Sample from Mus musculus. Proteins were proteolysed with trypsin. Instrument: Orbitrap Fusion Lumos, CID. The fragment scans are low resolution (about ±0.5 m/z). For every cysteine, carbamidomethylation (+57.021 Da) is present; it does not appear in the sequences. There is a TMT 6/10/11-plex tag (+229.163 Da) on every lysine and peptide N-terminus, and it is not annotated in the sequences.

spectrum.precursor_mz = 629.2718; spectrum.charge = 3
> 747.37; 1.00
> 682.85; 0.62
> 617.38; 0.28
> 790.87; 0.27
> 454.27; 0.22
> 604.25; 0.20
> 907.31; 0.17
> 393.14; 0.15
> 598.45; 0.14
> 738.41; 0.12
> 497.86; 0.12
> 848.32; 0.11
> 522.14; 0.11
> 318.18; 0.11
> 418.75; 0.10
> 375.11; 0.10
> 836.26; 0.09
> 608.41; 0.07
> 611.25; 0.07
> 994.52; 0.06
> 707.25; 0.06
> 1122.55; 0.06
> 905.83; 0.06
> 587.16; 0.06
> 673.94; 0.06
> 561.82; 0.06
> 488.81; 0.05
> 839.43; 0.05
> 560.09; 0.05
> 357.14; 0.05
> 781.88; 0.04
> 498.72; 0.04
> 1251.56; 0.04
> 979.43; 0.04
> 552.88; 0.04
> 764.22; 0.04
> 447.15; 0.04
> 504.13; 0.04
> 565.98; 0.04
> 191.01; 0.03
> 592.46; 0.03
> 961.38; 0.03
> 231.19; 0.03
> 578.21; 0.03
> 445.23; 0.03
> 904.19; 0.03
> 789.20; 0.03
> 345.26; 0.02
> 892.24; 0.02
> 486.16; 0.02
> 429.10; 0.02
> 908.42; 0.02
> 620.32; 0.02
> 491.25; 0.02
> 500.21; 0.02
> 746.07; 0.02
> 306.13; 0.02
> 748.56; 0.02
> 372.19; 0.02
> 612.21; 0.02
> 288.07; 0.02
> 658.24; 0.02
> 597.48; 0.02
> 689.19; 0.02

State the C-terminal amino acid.
Glycine, G.

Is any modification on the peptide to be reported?
The answer is no.

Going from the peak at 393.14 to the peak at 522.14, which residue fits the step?
A gap of 129.00 fits glutamate (E), residue mass 129.04.

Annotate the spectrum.
ion	m/z
y2 +DG	191.01
y3 +D	306.13
y4 +S	393.14
y5 +E	522.14
y7 +EL	764.22
y8 +Q	892.24
y9 +S	979.43
b3 +SSS	491.25
b4 +S	578.21
b5 +E	707.25
b6 +E	836.26
b6++	418.75
b7 +A	907.31
b7++	454.27
b8 +S	994.52
b8++	497.86
b9 +Q	1122.55
b9++	561.82
b10 +E	1251.56
b11++ +L	682.85
b12++ +E	747.37
b13++ +S	790.87
b14++ +D	848.32
b15++ +D	905.83
y4-H2O	375.11
y5-H2O	504.13
y9-H2O	961.38
b8-H2O++	488.81
b9-H2O++	552.88
b11-H2O++	673.94
b12-H2O++	738.41
b13-H2O++	781.88
b14-H2O++	839.43
b10-H2O++ or y6-H2O	617.38
b7 isotope	908.42

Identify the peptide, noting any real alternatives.
SSSSEEASQELESDDG
Match confidence: 99%

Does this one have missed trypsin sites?
Zero missed sites.

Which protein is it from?
PTB-containing, cubilin and LRP1-interacting protein (Pid1, Q3UBG2), residues 202 to 217.